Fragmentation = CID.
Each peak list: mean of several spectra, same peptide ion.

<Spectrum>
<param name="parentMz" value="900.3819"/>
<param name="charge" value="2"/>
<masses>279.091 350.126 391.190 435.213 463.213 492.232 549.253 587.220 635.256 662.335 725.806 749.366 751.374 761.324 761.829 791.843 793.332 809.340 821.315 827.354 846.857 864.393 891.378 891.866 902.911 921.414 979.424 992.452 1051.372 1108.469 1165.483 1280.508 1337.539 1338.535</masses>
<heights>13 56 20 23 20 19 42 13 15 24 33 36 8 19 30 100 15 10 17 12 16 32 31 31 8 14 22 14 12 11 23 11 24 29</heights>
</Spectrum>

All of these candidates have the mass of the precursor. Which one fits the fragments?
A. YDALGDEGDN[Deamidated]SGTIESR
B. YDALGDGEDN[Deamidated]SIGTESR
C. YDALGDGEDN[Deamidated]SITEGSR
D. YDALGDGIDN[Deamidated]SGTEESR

Answer: B (YDALGDGEDN[Deamidated]SIGTESR). Totals of matched b and y ions: 16 for A, 19 for B, 17 for C and 11 for D.

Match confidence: very high, 99%
Peaks accounted for:
m/z 350.126: b(3)
m/z 549.253: y(5)
m/z 749.366: y(7)
m/z 725.806: y(14) 2+
m/z 864.393: y(8)
m/z 891.378: p-H2O 2+
m/z 891.866: p-NH3 2+
m/z 761.829: y(15) 2+ isotope
m/z 1338.535: y(13) isotope
m/z 662.335: y(6)
m/z 1337.539: y(13)
m/z 1165.483: y(11)
m/z 435.213: a(4)
m/z 979.424: y(9)
m/z 391.190: y(3)
m/z 463.213: b(4)
m/z 761.324: y(15) 2+
m/z 492.232: y(4)
m/z 821.315: b(8)
m/z 793.332: a(8)
m/z 635.256: b(6)
m/z 279.091: b(2)
m/z 1051.372: b(10)
m/z 1108.469: y(10)
m/z 1280.508: y(12)